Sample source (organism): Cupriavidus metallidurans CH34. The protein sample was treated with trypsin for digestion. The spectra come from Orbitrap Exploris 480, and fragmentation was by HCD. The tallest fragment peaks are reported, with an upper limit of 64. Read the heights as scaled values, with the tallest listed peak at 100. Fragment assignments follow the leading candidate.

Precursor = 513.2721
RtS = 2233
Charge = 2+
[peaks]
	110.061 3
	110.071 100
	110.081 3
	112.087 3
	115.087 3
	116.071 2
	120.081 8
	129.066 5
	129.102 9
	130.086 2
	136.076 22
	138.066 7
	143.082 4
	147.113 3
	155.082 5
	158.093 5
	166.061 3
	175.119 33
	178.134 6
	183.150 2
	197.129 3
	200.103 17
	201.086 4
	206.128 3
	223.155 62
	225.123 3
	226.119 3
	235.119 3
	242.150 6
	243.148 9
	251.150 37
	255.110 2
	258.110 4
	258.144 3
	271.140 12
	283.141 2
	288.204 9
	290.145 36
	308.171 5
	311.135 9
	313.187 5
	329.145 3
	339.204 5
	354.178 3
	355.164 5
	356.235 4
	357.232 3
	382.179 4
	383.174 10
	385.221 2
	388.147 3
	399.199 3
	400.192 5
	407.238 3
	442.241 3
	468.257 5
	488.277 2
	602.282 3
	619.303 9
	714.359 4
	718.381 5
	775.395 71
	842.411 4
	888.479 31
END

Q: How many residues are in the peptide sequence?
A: The peptide has 9 residues.

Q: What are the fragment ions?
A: 110.071 [Imm-H], 112.087 [Imm-R-NH3], 158.093 [y1-NH3], 175.119 [y1], 223.155 [a2], 251.150 [b2], 258.144 [int. GVT], 290.145 [y2], 308.171 [b3], 388.147 [y3-NH3], 407.238 [b4], 602.282 [y5-NH3], 619.303 [y5], 775.395 [y7], 888.479 [y8]

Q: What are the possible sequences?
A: HLGVTLDDR 0.99